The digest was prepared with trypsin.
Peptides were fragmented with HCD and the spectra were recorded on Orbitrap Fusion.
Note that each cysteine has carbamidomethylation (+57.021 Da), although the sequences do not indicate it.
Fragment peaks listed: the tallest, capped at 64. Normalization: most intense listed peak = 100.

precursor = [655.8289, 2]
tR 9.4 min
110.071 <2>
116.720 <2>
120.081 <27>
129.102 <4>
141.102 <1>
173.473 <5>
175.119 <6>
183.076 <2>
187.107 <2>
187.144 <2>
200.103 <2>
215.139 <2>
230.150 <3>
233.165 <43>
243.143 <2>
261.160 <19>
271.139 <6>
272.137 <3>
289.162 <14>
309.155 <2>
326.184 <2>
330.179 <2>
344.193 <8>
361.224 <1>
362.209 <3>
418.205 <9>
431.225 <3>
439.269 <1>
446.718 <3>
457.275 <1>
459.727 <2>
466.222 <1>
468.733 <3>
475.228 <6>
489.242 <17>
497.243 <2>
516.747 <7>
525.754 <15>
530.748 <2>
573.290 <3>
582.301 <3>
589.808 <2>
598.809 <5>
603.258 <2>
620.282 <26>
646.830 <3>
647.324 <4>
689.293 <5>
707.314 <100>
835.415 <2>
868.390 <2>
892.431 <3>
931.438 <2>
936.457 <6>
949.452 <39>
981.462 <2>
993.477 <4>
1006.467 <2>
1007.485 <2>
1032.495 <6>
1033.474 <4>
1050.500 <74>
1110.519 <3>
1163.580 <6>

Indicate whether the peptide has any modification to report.
Yes. Reportable: a diglycine remnant of ubiquitin on K4.

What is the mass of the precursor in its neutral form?
By the relation M = (m/z − 1.00728) × 2, M is 1309.643 Da.

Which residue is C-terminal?
R, that is, arginine.

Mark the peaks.
175.119 → y1 +R
289.162 → y2 +N
418.205 → y3 +E
489.242 → y4 +A
620.282 → y5 +M
707.314 → y6 +S
949.452 → y7 +K(gg)
475.228 → y7^2
1050.500 → y8 +T
525.754 → y8^2
1163.580 → y9 +L
582.301 → y9^2
261.160 → b2 +FL
362.209 → b3 +T
272.137 → y2-NH3
603.258 → y5-NH3
931.438 → y7-H2O
466.222 → y7-H2O^2
1032.495 → y8-H2O
1033.474 → y8-NH3
516.747 → y8-H2O^2
573.290 → y9-H2O^2
344.193 → b3-H2O
233.165 → a2
646.830 → precursor-H2O^2
187.144 → int LT-CO
215.139 → int LT
330.179 → int K(gg)S
431.225 → int TK(gg)S
439.269 → int LTK(gg)-H2O
457.275 → int LTK(gg)
120.081 → immonium F

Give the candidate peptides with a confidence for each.
FLTK(gg)SMAENR
Chance of being right: 99%

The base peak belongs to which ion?
That's y6 at m/z 707.314, in other words the last 6 residues (SMAENR), charge 1+.

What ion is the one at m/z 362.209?
At m/z 362.209: b3, corresponding to the first 3 residues (FLT), charge 1+.

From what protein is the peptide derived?
Thiol S-methyltransferase TMT1B (Tmt1b, Q9DD20), residues 106 to 115.

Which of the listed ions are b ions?
b2 and b3.